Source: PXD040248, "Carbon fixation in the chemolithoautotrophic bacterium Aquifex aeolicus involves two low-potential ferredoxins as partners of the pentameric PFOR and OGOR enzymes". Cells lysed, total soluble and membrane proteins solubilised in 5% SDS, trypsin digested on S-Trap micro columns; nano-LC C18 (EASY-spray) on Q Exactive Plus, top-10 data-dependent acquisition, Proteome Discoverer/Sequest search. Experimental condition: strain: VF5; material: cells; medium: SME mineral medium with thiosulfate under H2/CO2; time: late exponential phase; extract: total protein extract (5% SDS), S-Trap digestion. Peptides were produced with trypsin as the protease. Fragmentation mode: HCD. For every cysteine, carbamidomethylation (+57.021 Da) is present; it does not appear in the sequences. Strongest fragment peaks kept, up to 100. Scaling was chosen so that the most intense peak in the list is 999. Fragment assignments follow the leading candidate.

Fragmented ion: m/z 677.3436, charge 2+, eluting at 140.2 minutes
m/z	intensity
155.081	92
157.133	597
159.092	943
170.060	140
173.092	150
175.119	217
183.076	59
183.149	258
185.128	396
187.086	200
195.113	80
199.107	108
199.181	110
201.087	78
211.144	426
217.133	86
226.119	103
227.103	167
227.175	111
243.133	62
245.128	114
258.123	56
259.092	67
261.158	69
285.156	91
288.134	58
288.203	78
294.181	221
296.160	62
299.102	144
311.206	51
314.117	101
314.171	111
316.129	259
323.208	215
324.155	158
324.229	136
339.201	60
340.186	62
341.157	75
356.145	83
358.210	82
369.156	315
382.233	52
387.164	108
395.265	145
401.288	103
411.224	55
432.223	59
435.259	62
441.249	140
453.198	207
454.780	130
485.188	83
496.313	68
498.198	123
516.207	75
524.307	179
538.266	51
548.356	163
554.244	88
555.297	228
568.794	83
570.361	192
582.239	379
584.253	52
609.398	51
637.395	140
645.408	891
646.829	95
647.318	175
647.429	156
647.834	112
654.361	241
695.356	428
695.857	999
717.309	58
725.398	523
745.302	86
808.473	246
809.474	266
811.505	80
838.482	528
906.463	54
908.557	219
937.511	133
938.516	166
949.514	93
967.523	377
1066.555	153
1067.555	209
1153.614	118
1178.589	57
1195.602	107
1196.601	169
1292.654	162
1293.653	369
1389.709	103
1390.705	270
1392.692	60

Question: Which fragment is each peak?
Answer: 294.181 [y_2]; 441.249 [y_3]; 555.297 [y_4]; 654.361 [y_5]; 725.398 [y_6]; 838.482 [y_7]; 967.523 [y_8]; 1153.614 [y_9]; 201.087 [b_2]; 387.164 [b_3]; 516.207 [b_4]; 538.266 [y_4-NH3]; 949.514 [y_8-H2O]; 568.794 [y_9-NH3++]; 183.076 [b_2-H2O]; 369.156 [b_3-H2O]; 498.198 [b_4-H2O]; 173.092 [a_2]; 285.156 [int. AVN]; 296.160 [int. ELA-H2O]; 314.171 [int. ELA]; 432.223 [int. AVNF]; 159.092 [immonium W]

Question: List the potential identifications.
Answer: EAWELAVNFFK (0.99)

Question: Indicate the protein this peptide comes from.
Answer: Putative carboxymethylenebutenolidase (aq_1997, O67802), residues 217 to 227.

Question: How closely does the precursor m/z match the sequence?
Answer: We calculate m/z 677.3455, so the error is -2.8 ppm.

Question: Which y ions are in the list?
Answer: y2, y3, y4, y5, y6, y7, y8 and y9.